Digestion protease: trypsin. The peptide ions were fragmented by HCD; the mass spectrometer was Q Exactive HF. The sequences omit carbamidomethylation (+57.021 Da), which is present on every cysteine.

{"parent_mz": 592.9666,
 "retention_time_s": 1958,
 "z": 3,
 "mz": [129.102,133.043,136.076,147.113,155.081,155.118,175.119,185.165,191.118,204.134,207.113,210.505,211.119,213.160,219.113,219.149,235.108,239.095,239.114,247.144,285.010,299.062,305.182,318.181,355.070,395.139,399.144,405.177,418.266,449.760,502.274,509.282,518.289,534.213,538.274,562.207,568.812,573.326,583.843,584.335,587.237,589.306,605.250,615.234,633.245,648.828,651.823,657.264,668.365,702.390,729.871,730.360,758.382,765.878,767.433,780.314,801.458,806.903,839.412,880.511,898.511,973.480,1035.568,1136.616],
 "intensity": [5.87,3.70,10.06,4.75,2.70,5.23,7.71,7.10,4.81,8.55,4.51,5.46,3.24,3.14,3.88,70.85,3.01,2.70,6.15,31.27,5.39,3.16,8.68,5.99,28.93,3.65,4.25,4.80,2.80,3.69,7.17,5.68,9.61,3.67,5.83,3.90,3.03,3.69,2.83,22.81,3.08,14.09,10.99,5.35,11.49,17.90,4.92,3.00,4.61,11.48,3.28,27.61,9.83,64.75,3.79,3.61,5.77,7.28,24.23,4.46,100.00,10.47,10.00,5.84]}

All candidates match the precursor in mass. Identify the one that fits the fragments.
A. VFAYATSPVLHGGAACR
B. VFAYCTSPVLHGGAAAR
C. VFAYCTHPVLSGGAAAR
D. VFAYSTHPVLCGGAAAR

VFAYCTHPVLSGGAAAR, labeled C. Number of matched b and y ions: 8 for A, 12 for B, 17 for C and 8 for D.

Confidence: firm, 99%
Identified fragments:
133.043,immonium C(cam)
136.076,immonium Y
175.119,y1
185.165,int. VL-CO
191.118,int. FA-CO
207.113,int. AY-CO
211.119,int. TH-CO
213.160,int. VL
219.113,int. FA
219.149,a2
235.108,int. AY
239.114,int. TH
247.144,b2
318.181,b3
395.139,int. AYC
399.144,int. CTH
449.760,y10++
502.274,y6
509.282,y11-H2O++
518.289,y11++
562.207,int. YCTH
568.812,y12++
589.306,y7
648.828,y13++
702.390,y8
730.360,y14++
765.878,y15++
801.458,y9
839.412,y16++
898.511,y10
1035.568,y11
1136.616,y12